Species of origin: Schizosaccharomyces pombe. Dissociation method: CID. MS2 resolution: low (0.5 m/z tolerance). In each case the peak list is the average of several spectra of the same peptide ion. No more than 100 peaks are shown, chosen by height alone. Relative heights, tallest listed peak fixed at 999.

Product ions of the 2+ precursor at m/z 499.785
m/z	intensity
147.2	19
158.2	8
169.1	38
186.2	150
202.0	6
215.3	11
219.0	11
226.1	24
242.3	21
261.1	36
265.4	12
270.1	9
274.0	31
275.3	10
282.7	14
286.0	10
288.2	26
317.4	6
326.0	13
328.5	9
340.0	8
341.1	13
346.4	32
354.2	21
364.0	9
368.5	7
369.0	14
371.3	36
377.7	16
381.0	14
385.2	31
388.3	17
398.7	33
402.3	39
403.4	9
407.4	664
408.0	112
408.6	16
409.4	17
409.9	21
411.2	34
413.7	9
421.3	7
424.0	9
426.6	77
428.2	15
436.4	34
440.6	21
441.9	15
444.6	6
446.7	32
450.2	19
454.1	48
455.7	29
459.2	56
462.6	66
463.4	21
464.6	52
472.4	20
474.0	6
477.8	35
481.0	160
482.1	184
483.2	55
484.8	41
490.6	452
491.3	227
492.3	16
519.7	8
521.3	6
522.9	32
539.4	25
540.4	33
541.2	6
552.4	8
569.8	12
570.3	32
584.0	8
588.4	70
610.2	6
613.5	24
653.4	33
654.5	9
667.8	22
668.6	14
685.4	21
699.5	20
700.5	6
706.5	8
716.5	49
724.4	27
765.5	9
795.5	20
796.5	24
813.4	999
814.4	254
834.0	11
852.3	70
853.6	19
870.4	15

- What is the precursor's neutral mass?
  Neutral mass: 997.555 Da; formula: (m/z − 1.00728) × 2.

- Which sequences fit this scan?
  1) GKPQELAQK	confident, 99%

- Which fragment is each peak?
  459.2 is y4+ | 588.4 is y5+ | 716.5 is y6+ | 813.4 is y7+ | 407.4 is y7++ | 186.2 is b2+ | 411.2 is b4+ | 540.4 is b5+ | 653.4 is b6+ | 724.4 is b7+ | 852.3 is b8+ | 570.3 is y5-H2O+ | 795.5 is y7-H2O+ | 169.1 is b2-NH3+ | 490.6 is p-H2O++ | 654.5 is b6+ M+1 | 814.4 is y7+ M+1

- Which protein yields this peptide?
  Probable arginine--tRNA ligase, cytoplasmic (mrs1, O74781), residues 81 to 89.